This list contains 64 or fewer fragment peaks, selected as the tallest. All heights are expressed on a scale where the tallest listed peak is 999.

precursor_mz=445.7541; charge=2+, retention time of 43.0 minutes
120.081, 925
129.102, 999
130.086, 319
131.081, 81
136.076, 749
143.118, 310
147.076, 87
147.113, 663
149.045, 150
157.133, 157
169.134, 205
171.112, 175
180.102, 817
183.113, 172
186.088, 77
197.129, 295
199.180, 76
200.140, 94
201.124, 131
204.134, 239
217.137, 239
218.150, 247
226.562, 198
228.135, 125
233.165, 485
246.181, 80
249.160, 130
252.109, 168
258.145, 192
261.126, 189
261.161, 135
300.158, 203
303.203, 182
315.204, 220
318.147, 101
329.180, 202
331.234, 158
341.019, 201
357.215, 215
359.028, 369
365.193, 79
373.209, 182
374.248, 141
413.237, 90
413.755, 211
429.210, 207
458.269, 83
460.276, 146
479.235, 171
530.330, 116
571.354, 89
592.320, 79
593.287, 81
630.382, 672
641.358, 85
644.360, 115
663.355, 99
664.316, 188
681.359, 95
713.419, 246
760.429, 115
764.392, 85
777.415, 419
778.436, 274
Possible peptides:
1) LM[Oxidation]GIELAK, 99%
Elemental formula: C39H71N9O12S
Calculated mass: 889.4943 Da
Bonds covered: 7 of 7
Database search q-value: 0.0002
Protein: Ribose 5-phosphate isomerase B (Ferpe_0994, H9UC60)
Organism: Fervidobacterium pennivorans
Stretches of unproven order: none
Fragment matches:
mz,ion
129.102,y1-H2O+
630.382,y6+
147.113,y1+
777.415,y7+
130.086,y1-NH3+
197.129,b2-CH4SO+
218.150,y2+
713.419,y7-CH4SO+
413.755,parent-CH4SO++
261.126,b2+
331.234,y3+
460.276,y4+
201.124,y2-NH3+
318.147,b3+
200.140,y2-H2O+
413.237,int GIEL

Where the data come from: Species sampled: Fervidobacterium pennivorans DSM 9078. Proteolysis: trypsin. MS used: Orbitrap Exploris 480.